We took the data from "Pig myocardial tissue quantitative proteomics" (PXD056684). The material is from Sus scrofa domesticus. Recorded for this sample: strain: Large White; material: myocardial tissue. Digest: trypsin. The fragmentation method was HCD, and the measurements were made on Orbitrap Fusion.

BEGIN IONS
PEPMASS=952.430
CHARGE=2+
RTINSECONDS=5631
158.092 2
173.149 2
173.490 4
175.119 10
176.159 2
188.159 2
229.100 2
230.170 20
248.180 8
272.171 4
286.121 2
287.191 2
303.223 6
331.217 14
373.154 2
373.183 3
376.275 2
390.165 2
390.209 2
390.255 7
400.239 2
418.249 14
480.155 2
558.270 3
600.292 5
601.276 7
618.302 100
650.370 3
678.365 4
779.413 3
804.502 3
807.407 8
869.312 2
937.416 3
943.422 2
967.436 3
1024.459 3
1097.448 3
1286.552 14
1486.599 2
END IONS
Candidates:
#1 (tmt)-TSPYEC(cam)GFDPMGSAR (prob. 0.99)
Modifications: a TMT 6/10/11-plex tag on the N-terminus and carbamidomethylation on C6
Monoisotopic mass: 1902.8443 Da
Intensity explained: 88%
Ions assigned: {"y1-NH3": 158.092, "y1": 175.119, "int. PM": 229.100, "tag ion": 230.170, "int. PMG": 286.121, "a1": 303.223, "b1": 331.217, "int. PMGS": 373.154, "y4-NH3": 373.183, "int. PYE": 390.165, "y4": 390.209, "a2": 390.255, "b2-H2O": 400.239, "b2": 418.249, "int. C(cam)GFD": 480.155, "y6-H2O": 600.292, "y6-NH3": 601.276, "y6": 618.302, "a4": 650.370, "b4": 678.365, "a5": 779.413, "b5": 807.407, "y9": 937.416, "precursor-H2O^2+": 943.422, "b6": 967.436, "b7": 1024.459, "y10": 1097.448, "b9": 1286.552, "y13": 1486.599}